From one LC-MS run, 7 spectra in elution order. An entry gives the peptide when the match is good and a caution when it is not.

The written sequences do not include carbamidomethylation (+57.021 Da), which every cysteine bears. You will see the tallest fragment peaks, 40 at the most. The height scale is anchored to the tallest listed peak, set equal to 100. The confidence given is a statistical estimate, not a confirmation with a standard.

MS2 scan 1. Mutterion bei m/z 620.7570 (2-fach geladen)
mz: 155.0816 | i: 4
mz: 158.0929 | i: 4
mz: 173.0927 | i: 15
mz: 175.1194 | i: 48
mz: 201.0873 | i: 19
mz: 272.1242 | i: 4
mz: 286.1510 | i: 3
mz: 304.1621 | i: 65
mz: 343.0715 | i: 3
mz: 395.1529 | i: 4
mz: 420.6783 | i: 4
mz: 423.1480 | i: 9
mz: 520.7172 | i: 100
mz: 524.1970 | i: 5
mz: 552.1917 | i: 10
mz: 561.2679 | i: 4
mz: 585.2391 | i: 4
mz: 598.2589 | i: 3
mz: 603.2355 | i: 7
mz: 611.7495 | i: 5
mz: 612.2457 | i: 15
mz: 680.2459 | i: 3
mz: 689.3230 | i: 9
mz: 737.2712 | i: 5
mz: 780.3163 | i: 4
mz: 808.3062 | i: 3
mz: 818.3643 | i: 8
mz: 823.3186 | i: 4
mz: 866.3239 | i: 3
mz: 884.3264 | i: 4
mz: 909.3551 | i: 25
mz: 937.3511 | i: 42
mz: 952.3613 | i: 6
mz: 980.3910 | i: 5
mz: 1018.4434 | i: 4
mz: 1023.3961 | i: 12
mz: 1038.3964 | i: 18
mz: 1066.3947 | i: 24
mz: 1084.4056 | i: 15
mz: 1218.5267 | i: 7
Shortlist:
#1 AEASSDPGAEER with a sodium ion in place of a proton (+21.982 Da); the site is not settled - probable, 90%
Taxon: Homo sapiens; Observed mass: 1239.499 Da
Interpreted peaks: 175.12 = y1, 304.16 = y2, 561.27 = y5, 520.72 = y10++, 585.24 = y11++, 201.09 = b2, 272.12 = b3, 680.25 = b7, 737.27 = b8, 808.31 = b9, 937.35 = b10, 1066.39 = b11, 158.09 = y1-NH3, 286.15 = y2-H2O, 952.36 = y9-NH3, 1023.40 = y10-NH3, 173.09 = a2, 780.32 = a9, 909.36 = a10, 1038.40 = a11, 611.75 = prec-H2O++, 612.25 = prec-NH3++, 155.08 = internal-PG

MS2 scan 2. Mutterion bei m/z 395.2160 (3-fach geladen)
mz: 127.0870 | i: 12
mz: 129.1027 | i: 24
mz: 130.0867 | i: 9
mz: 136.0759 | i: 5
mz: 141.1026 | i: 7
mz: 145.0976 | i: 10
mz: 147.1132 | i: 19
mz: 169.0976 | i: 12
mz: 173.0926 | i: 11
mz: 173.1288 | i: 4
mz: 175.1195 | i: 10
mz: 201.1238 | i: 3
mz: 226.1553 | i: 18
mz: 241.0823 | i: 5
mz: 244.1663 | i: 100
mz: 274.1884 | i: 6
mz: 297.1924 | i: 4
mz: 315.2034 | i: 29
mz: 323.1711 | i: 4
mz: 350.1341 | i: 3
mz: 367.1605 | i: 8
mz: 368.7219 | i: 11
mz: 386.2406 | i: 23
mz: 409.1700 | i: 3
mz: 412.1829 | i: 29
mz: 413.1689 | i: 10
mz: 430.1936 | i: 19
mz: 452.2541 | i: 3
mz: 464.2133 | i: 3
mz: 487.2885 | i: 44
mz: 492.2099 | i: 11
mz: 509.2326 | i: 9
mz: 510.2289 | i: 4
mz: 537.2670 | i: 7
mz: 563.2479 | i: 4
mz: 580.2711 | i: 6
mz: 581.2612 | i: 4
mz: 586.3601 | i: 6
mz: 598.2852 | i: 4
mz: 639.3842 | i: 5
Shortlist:
#1 EEK[Carbamyl]PAVTAAPK - likely, 70%
#2 [Carbamyl]-EEKPAVTAAPK - unlikely, 20%
Taxon: Homo sapiens; Observed mass: 1182.626 Da
Interpreted peaks, assuming the first: 147.11 = y1, 244.17 = y2, 315.20 = y3, 386.24 = y4, 487.29 = y5, 586.36 = y6, 430.19 = b3, 598.29 = b5, 129.10 = y1-H2O, 130.09 = y1-NH3, 226.16 = y2-H2O, 297.19 = y3-H2O, 639.38 = y7-H2O, 368.72 = y8-H2O++, 241.08 = b2-H2O, 412.18 = b3-H2O, 413.17 = b3-NH3, 509.23 = b4-H2O, 580.27 = b5-H2O, 581.26 = b5-NH3, 141.10 = internal-PA-CO, 145.10 = internal-TA-CO, 169.10 = internal-PA, 173.09 = internal-TA, 173.13 = internal-VT-CO, 201.12 = internal-VT

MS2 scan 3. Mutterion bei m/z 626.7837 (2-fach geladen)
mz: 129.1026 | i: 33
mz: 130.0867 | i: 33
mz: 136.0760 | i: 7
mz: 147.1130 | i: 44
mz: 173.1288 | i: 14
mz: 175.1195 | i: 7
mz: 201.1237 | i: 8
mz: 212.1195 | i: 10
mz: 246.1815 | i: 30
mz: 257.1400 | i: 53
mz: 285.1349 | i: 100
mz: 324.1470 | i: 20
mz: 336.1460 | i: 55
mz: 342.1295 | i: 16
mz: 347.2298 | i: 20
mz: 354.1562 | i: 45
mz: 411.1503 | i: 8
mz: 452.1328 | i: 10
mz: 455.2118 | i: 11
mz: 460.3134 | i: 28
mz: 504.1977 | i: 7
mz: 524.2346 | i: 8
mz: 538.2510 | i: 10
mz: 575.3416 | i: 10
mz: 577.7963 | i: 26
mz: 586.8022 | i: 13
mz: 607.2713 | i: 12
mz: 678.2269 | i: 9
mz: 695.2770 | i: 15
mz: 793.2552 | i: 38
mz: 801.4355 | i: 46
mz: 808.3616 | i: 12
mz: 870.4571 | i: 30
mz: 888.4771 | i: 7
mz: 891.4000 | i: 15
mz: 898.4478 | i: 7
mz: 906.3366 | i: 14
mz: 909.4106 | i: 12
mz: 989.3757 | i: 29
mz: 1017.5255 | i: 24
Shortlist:
#1 HFS[Phospho]PEDLTVK - confident, 99%
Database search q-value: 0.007; Taxon: Homo sapiens; Observed mass: 1251.553 Da
Interpreted peaks: 147.11 = y1, 246.18 = y2, 347.23 = y3, 460.31 = y4, 575.34 = y5, 801.44 = y7, 285.13 = b2, 452.13 = b3, 678.23 = b5, 793.26 = b6, 906.34 = b7, 504.20 = b8++, 129.10 = y1-H2O, 130.09 = y1-NH3, 870.46 = y8-H3PO4, 1017.53 = y9-H3PO4, 354.16 = b3-H3PO4, 695.28 = b6-H3PO4, 808.36 = b7-H3PO4, 909.41 = b8-H3PO4, 989.38 = b8-H2O, 455.21 = b8-H3PO4++, 257.14 = a2, 577.80 = prec-H3PO4++, 173.13 = internal-TV-CO, 201.12 = internal-TV, 342.13 = internal-PED

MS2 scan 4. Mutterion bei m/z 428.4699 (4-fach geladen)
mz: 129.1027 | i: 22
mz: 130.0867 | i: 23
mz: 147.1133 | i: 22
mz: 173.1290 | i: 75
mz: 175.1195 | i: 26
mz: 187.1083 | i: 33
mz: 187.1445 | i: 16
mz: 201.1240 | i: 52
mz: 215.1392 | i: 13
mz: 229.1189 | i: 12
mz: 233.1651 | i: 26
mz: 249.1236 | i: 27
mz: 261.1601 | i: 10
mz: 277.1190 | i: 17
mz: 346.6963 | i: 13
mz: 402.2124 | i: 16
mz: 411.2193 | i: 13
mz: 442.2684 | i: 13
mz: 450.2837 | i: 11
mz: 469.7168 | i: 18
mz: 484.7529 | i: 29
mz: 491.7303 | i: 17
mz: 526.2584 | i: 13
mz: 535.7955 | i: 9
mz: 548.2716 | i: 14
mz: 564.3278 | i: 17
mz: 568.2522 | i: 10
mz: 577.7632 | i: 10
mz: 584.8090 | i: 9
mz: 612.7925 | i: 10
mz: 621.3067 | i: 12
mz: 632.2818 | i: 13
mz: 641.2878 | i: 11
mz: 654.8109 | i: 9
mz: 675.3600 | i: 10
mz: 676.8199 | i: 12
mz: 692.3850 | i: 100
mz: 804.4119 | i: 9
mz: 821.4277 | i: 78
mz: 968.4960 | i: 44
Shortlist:
#1 VELQAQTTTLEQAIK + a calcium ion in place of two protons (+37.947 Da) (site open) - possible, 40%
Observed mass: 1709.850 Da
Interpreted peaks: 147.11 = y1, 621.31 = y11++, 229.12 = b2, 129.10 = y1-H2O, 130.09 = y1-NH3, 442.27 = y4-NH3, 612.79 = y11-NH3++, 676.82 = y12-NH3++, 201.12 = a2

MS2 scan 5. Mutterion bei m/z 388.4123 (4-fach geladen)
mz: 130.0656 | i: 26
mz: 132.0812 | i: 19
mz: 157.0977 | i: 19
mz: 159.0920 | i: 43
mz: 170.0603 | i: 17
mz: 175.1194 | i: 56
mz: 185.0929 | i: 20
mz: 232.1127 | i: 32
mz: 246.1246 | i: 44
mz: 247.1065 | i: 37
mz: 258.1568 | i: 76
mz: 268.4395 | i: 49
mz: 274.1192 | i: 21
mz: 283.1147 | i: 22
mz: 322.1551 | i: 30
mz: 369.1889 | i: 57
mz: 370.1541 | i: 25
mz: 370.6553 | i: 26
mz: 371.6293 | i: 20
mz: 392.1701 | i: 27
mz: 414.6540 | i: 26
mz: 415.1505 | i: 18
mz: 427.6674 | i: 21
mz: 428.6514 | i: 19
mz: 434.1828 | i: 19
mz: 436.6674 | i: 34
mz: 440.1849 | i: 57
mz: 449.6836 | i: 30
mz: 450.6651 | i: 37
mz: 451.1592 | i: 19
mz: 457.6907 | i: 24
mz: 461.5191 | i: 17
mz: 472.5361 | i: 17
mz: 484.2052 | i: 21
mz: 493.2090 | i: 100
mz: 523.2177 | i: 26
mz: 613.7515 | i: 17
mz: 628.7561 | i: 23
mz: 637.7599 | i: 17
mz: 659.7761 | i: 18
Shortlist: no confident match
Observed mass: 1549.620 Da

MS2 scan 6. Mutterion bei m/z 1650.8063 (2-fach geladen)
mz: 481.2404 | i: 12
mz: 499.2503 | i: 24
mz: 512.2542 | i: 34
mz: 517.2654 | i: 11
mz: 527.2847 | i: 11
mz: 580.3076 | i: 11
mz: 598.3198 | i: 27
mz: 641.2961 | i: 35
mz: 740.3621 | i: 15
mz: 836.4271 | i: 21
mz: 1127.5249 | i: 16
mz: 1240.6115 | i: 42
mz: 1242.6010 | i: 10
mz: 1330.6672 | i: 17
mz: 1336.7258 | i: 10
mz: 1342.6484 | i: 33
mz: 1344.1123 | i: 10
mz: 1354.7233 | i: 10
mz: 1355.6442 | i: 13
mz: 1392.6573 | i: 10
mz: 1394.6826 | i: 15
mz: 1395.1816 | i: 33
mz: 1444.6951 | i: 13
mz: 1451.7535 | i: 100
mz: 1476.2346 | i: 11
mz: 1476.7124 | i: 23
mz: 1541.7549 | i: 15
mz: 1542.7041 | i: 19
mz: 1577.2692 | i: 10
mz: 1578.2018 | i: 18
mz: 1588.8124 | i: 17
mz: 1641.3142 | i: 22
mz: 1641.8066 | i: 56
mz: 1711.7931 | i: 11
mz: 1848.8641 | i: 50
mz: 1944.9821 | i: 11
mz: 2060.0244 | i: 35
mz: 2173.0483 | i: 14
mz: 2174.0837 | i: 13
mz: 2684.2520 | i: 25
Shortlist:
#1 SSGLATVPAPGLERDHGAVEDLGGCLVEYMAK with an M+1 precursor - probable, 90%
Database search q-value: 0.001; Taxon: Homo sapiens; Observed mass: 3299.598 Da (M+1 peak)
Interpreted peaks: 512.25 = y4, 641.30 = y5, 740.36 = y6, 1127.52 = y10, 1240.61 = y11, 1355.64 = y12, 1711.79 = y16, 1848.86 = y17, 2684.25 = y25, 1342.65 = y25++, 517.27 = b6, 1336.73 = b14, 1451.75 = b15, 1588.81 = b16, 1944.98 = b20, 2060.02 = b21, 1394.68 = b28++, 1476.23 = b29++, 1541.75 = b30++, 1577.27 = b31++, 836.43 = y7-NH3, 499.25 = b6-H2O, 598.32 = b7-H2O, 1641.31 = prec-H2O++, 1641.81 = prec-NH3++, 1395.18 = b28++ iso1

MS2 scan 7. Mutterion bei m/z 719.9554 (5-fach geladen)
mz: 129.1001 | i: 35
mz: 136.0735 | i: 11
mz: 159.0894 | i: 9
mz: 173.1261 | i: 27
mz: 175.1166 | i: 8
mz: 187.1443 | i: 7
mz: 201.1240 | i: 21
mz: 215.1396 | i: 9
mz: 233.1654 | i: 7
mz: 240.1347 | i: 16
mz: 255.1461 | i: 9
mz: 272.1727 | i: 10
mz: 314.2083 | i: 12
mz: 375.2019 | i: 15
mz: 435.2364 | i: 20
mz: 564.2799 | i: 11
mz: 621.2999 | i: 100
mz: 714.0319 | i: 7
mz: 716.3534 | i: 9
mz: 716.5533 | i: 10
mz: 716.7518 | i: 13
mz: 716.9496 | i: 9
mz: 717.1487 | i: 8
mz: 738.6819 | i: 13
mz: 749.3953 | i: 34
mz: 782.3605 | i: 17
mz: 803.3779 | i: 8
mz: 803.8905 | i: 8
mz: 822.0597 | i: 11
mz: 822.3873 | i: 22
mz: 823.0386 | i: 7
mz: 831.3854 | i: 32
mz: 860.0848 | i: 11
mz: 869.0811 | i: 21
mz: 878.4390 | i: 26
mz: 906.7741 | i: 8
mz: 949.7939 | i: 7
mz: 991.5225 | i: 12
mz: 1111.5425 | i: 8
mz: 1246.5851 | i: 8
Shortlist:
#1 SIIVSAGPWVAFEQSNFRGEM[Oxidation]FILEKGEYPR plus a sodium ion in place of a proton (+21.982 Da), site not determined - possible, 40%
Observed mass: 3594.741 Da
Interpreted peaks: 175.12 = y1, 272.17 = y2, 435.24 = y3, 564.28 = y4, 621.30 = y5, 749.40 = y6, 375.20 = y6++, 878.44 = y7, 991.52 = y8, 803.89 = y13++, 201.12 = b2, 314.21 = b3, 1246.59 = b22++, 255.15 = y2-NH3, 173.13 = a2, 716.35 = prec-H2O^5, 716.55 = prec-NH3^5, 136.07 = Y immonium, 159.09 = W immonium, 716.75 = prec-NH3^5 iso1, 716.95 = prec-NH3^5 iso2, 717.15 = prec-NH3^5 iso3

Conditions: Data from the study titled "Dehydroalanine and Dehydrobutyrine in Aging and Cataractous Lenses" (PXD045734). Material from Homo sapiens was analysed. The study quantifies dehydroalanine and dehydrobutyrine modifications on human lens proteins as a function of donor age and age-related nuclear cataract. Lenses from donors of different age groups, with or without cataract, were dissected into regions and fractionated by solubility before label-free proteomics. The peptides result from digestion with trypsin. These are HCD spectra acquired on Q Exactive.